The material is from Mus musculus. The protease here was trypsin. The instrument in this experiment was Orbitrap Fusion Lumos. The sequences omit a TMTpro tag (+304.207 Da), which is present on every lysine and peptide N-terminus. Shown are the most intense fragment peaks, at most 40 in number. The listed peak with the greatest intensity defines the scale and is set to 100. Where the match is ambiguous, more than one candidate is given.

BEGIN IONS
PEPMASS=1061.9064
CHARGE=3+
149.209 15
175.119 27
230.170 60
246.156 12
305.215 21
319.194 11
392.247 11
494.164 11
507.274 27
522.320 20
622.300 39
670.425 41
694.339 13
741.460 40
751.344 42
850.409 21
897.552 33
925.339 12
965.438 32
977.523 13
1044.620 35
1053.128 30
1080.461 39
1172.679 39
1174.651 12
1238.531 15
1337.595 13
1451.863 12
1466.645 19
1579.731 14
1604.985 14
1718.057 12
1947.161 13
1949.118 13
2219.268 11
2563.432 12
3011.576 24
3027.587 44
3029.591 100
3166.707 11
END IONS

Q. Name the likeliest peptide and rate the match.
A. SDDEVDDSAVELKQFGVAPLTIAR - secure

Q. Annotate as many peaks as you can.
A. 175.12 (y1) | 246.16 (y2) | 305.22 (intact tag) | 392.25 (b1) | 507.27 (b2) | 622.30 (b3) | 670.43 (y6) | 741.46 (y7) | 751.34 (b4) | 850.41 (b5) | 897.55 (y9) | 965.44 (b6) | 1044.62 (y10) | 1080.46 (b7) | 1172.68 (y11) | 1238.53 (b9) | 1337.60 (b10) | 1466.65 (b11) | 1579.73 (b12) | 1604.99 (y12) | 1718.06 (y13) | 2219.27 (y18)

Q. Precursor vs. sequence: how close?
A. +0.6 ppm, based on a calculated m/z of 1061.9058.

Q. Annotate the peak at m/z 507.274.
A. The identity of the m/z 507.274 peak is b2: the first 2 residues (SD), charge 1+.